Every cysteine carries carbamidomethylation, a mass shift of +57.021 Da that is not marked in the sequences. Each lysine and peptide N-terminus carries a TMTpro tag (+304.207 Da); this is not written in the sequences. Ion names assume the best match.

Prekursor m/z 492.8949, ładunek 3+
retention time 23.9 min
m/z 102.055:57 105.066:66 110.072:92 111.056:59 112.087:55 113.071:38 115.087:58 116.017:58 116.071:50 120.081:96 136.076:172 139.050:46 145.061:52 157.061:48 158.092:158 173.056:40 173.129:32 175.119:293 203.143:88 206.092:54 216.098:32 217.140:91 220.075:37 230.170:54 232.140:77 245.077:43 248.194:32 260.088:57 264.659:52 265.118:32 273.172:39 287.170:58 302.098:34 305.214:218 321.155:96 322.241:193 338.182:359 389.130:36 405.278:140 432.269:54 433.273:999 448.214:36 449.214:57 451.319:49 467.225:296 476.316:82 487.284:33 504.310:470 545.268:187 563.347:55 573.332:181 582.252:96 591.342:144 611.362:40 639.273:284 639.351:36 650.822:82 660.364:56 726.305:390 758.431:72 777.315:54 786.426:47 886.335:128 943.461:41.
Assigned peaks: 433.273 = b1, 504.310 = b2, 726.305 = y6, 338.182 = y2, 467.225 = y3, 175.119 = y1, 639.273 = y5, 305.214 = whole tag, 573.332 = b3-H2O, 136.076 = Y immonium, 158.092 = y1-NH3, 591.342 = b3, 405.278 = a1, 886.335 = y7, 582.252 = y4, 321.155 = y2-NH3, 476.316 = a2, 260.088 = int(SGD), 102.055 = E immonium, 449.214 = y3-H2O, 112.087 = R-NH3 immonium, 563.347 = a3, 145.061 = int(SG), 245.077 = int(DE), 173.056 = int(GD), 389.130 = int(SGDE), 302.098 = int(GDE), 487.284 = b2-NH3
Peptide: QASCSGDEYR
Reliability: almost certain
Calculated mass: 1475.6635 Da
Precursor mass error: -0.5 ppm
Observed mass: 1475.663 Da
Order taken from the database: none

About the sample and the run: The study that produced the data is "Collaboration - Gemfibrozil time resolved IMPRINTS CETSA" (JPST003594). The sample was obtained from Homo sapiens. Digestion: trypsin. Data were collected with HCD fragmentation on Q Exactive.